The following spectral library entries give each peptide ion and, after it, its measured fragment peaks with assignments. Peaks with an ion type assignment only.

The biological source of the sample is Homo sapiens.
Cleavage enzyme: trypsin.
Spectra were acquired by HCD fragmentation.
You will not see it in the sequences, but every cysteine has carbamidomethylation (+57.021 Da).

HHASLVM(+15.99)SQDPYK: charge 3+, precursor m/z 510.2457
101.072 21 "immonium Q"
110.072 42 "immonium H"
129.103 55 "y_1-H2O"
130.087 29 "y_1-NH3"
136.076 31 "immonium Y"
147.113 41 "y_1"
159.077 5 "int AS"
173.129 6 "int SL-CO"
201.124 6 "int SL"
209.104 4 "int HA"
216.099 6 "int SQ"
233.129 18 "int PY-CO"
261.125 14 "int PY"
264.638 5 "b_5-H2O++"
273.644 11 "b_5++"
275.126 55 "b_2"
310.177 16 "y_2"
323.179 6 "b_6++"
328.153 17 "b_3-H2O"
346.164 13 "b_3"
389.219 5 "y_3-H2O"
396.696 7 "b_7++"
407.230 100 "y_3"
415.186 24 "b_4-H2O"
433.196 27 "b_4"
518.285 25 "a_5"
522.258 22 "y_4"
528.270 59 "b_5-H2O"
546.281 82 "b_5"
617.354 7 "a_6"
645.349 57 "b_6"
650.316 5 "y_5"
737.348 67 "y_6"
820.387 51 "y_7-CH4SO"
866.369 5 "y_7-H2O"
884.386 37 "y_7"
919.456 5 "y_8-CH4SO"
How sure: 99%

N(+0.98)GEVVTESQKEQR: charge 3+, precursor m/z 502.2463
145.061 39 "a_2"
171.149 48 "int VV-CO"
173.056 53 "b_2"
173.129 16 "int VT-CO"
175.119 94 "y_1"
183.113 29 "int VT-H2O"
187.071 35 "int GE"
199.144 21 "int VV"
201.124 41 "int VT"
203.103 29 "int TE-CO"
229.119 22 "int EV"
231.098 26 "int TE"
240.134 16 "int KE-H2O"
258.145 14 "int KE"
274.104 18 "a_3"
284.088 23 "b_3-H2O"
302.098 86 "b_3"
303.178 61 "y_2"
388.207 32 "y_6++"
401.168 16 "b_4"
432.223 30 "y_3"
443.723 19 "y_7-H2O++"
452.727 44 "y_7++"
494.244 22 "y_8-H2O++"
543.785 17 "y_9-H2O++"
552.786 96 "y_9++"
560.315 50 "y_4"
602.319 40 "y_10++"
775.406 100 "y_6"
904.450 65 "y_7"
How sure: 99%

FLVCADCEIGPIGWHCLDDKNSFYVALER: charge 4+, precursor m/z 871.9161
110.072 6 "immonium H"
120.082 54 "immonium F"
133.044 10 "immonium C(cam)"
175.120 10 "y_1"
185.166 9 "int LV-CO"
204.081 7 "int CA-CO"
213.161 6 "int LV"
232.076 9 "int CA"
233.166 88 "a_2"
260.108 18 "int VC"
261.161 100 "b_2"
290.083 7 "int CE"
347.104 19 "int CAD"
360.231 14 "b_3"
405.110 13 "int DCE"
417.249 6 "y_3"
446.172 8 "int VCAD"
476.147 8 "int ADCE"
488.286 16 "y_4"
587.354 18 "y_5"
671.349 12 "y_11++"
750.419 20 "y_6"
793.057 14 "y_20+++"
793.389 24 "y_20+++ isotope"
865.413 8 "y_14++"
897.489 13 "y_7"
933.952 12 "y_15++"
965.455 10 "y_24+++"
984.520 14 "y_8"
989.137 14 "y_25+++"
1026.985 6 "y_16++"
1042.475 28 "y_26+++"
1055.501 20 "y_17++"
1075.500 14 "y_27+++"
1098.566 16 "y_9"
1160.572 21 "y_19++"
1180.574 8 "y_20-NH3++"
1189.084 51 "y_20++"
1242.551 8 "b_21-NH3++"
1245.627 15 "y_21++"
1246.125 28 "y_21++ isotope"
1447.678 6 "y_24++"
How sure: 99%